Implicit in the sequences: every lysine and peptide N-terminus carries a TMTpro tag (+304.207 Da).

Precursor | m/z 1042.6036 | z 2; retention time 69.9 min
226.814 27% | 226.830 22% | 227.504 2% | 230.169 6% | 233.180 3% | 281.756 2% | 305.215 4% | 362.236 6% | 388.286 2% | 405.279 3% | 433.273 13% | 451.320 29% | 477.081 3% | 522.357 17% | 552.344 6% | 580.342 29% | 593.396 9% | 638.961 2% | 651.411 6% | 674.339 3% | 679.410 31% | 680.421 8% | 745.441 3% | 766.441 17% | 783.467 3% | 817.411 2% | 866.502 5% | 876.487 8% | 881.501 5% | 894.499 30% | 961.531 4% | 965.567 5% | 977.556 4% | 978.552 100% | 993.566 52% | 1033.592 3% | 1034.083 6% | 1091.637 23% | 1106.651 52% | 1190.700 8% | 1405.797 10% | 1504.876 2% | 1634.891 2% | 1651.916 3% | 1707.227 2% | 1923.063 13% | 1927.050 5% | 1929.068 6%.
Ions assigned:
  451.32 y1
  522.36 y2
  593.40 y3
  680.42 y4
  881.50 y6
  978.55 y7
  1091.64 y8
  1190.70 y9
  1405.80 y11
  1504.88 y12
  362.24 b1
  433.27 b2
  580.34 b3
  679.41 b4
  766.44 b5
  894.50 b6
  993.57 b7
  1106.65 b8
  961.53 y7-NH3
  876.49 b6-H2O
  405.28 a2
  552.34 a3
  651.41 a4
  866.50 a6
  965.57 a7
  1033.59 p-H2O^2+
  1034.08 p-NH3^2+
  305.22 tag ion
Proposed peptides: {"GAFVSQVLPNSSAAK": "99%"}
Modifications: only the fixed ones
Chemical formula: C81[13C]14H156N20[15N]4O27
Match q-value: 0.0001
Order taken from the database: N10-S11

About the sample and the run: The digesting enzyme was trypsin. The spectra were recorded on Orbitrap Fusion Lumos.